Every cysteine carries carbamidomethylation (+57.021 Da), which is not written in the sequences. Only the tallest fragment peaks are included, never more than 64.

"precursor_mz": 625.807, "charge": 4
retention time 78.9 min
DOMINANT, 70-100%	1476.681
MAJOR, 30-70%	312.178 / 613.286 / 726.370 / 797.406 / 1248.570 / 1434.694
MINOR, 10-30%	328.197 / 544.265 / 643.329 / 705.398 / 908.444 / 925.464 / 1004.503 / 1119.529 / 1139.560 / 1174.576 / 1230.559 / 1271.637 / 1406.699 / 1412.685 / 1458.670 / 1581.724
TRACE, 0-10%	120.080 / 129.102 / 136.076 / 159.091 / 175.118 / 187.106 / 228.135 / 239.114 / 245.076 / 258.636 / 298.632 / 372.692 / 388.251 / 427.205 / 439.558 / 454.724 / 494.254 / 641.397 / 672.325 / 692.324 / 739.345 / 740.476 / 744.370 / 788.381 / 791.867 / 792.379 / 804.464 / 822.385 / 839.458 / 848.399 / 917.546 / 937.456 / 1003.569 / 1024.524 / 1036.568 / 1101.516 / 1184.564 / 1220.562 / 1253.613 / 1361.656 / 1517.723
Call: HTAPHVTLM[+15.9949]DEIDVQALWDHR (0.99)
Chemical formula: C109H166N32O34S | Monoisotopic mass: 2499.1965 Da | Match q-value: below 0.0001 | Observed mass: 2499.199 Da
Interpreted peaks: 159.091 (immonium W); 175.118 (y1); 228.135 (int(VQ)); 239.114 (b2); 245.076 (int(DE)); 298.632 (y4-NH3++); 312.178 (y2); 372.692 (b7++); 427.205 (y3); 454.724 (y7-NH3++); 544.265 (b5); 613.286 (y4); 643.329 (b6); 672.325 (b12-H2O++); 726.370 (y5); 744.370 (b7); 788.381 (b14++); 797.406 (y6); 822.385 (y13++); 839.458 (b8-H2O); 908.444 (y7-NH3); 925.464 (y7); 1004.503 (b9); 1024.524 (y8); 1101.516 (b10-H2O); 1119.529 (b10); 1139.560 (y9); 1184.564 (b11-CH4SO); 1230.559 (b11-H2O); 1248.570 (b11); 1361.656 (b12); 1412.685 (b13-CH4SO); 1458.670 (b13-H2O); 1476.681 (b13)

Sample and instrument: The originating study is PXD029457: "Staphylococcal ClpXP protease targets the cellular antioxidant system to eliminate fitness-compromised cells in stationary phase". Species sampled: Staphylococcus aureus. Digestion protease: trypsin. Instrument | Orbitrap Fusion Lumos.